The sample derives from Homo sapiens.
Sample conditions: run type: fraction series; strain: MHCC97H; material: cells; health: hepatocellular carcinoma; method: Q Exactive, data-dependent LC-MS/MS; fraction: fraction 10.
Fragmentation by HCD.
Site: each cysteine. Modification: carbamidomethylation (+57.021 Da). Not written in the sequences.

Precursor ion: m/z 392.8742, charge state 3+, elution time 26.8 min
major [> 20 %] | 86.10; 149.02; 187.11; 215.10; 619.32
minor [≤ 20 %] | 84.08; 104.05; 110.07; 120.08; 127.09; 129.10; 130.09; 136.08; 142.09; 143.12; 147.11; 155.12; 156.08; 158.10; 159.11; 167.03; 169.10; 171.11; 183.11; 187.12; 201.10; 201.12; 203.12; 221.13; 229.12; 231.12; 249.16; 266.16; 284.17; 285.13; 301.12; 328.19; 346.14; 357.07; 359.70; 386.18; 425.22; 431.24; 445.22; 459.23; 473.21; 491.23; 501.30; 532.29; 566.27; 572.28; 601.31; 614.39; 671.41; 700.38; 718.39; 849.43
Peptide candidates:
1) LDVMVSTFHK 99%
Modified residues: none; Molecular formula: C53H85N13O15S; Matched intensity: 79%; Backbone bonds with an ion: 8 of 9; Protein's organism: Homo sapiens; Measured neutral mass: 1175.601 Da; Order not shown by the fragments: L1-D2
Peak assignments: 84.08 imm K-NH3; 86.10 imm L/I; 104.05 imm M; 110.07 imm H; 120.08 imm F; 129.10 y(1)-H2O; 130.09 y(1)-NH3; 147.11 y(1); 159.11 internal VS-CO; 169.10 internal VS-H2O; 187.11 internal VS; 201.12 a(2); 203.12 internal VM-CO; 215.10 internal DV; 229.12 b(2); 231.12 internal VM; 266.16 y(2)-H2O; 284.17 y(2); 285.13 internal FH; 328.19 b(3); 346.14 internal DVM; 359.70 y(6)^2; 386.18 internal TFH; 425.22 y(7)^2; 431.24 y(3); 459.23 b(4); 473.21 internal STFH; 532.29 y(4); 601.31 y(5)-H2O; 619.32 y(5); 700.38 y(6)-H2O; 718.39 y(6); 849.43 y(7)